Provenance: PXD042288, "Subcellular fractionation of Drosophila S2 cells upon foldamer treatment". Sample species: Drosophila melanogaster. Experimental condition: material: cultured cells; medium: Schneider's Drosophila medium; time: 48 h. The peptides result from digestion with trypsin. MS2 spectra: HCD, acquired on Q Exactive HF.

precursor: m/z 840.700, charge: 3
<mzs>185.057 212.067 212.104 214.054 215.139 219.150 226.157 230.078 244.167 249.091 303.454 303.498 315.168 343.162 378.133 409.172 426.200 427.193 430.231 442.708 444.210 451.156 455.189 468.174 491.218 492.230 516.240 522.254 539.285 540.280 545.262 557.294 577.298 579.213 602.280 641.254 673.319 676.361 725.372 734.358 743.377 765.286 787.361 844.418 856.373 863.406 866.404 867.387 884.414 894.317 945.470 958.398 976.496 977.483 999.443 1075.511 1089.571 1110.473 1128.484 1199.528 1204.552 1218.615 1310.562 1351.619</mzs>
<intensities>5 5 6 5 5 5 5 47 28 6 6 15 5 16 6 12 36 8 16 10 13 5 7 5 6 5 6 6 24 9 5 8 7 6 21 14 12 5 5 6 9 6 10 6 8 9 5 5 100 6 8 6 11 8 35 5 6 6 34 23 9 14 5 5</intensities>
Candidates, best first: {"DNLTLWTSDM[+15.9949]QAEDPNAGDGEPK": 0.99}
PTMs: oxidation on M10 | Elemental formula: C104H158N28O43S | Intensity explained: 67% | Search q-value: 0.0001 | From protein: Isoform D of 14-3-3 protein epsilon (14-3-3epsilon, P92177-1) | Position in protein: 226-248 | Species: Drosophila melanogaster | Order taken from the database: D1-N2, S8-Q11, G20-E21, P22-K23
Peak annotations: {"244.167": "y2", "430.231": "y4", "545.262": "y5", "602.280": "y6", "673.319": "y7", "787.361": "y8", "884.414": "y9", "442.708": "y9++", "999.443": "y10", "1128.484": "y11", "1199.528": "y12", "230.078": "b2", "343.162": "b3", "444.210": "b4", "557.294": "b5", "743.377": "b6", "844.418": "b7", "226.157": "y2-H2O", "866.404": "y9-H2O", "867.387": "y9-NH3", "491.218": "y10-H2O++", "1110.473": "y11-H2O", "1310.562": "y13-NH3", "212.067": "b2-H2O", "426.200": "b4-H2O", "539.285": "b5-H2O", "315.168": "a3", "212.104": "int. PN", "215.139": "int. LT", "455.189": "int. PNAGD"}